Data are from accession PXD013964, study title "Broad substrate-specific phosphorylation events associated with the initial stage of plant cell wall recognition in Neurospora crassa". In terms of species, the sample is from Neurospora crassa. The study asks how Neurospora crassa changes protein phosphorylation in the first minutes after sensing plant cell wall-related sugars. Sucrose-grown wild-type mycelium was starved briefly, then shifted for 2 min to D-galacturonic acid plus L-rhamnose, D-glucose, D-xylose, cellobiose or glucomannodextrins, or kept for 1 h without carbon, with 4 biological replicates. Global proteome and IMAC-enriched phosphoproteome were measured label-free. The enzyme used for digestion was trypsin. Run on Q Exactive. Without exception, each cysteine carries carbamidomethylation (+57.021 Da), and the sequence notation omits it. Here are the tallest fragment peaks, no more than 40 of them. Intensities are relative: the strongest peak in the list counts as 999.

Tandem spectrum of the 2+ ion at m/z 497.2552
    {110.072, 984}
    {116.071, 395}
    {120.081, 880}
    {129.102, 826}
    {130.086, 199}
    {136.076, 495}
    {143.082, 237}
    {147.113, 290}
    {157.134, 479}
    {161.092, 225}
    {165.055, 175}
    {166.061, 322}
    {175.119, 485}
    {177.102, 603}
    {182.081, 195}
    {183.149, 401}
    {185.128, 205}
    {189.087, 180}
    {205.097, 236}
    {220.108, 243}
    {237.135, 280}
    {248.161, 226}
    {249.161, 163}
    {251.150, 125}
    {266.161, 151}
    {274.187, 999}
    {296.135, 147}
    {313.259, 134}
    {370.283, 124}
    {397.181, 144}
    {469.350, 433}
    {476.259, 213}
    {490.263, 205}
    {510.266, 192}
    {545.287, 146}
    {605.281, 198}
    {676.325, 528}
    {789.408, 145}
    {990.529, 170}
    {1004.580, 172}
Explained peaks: {"274.19": "y2", "120.08": "immonium F", "177.10": "a2", "676.33": "y6", "175.12": "y1", "205.10": "b2", "490.26": "y4", "789.41": "y7"}
Peptide: GFIADTDVR (99%)
Mods: none
Chemical formula: C43H68N12O15
Mass error: +3.2 ppm
Explained intensity: 32%
From protein: Glutamate--cysteine ligase (gcs-1, Q8X0X0)
Residues the ladder does not order: G1-F2, A4-D5, T6-D7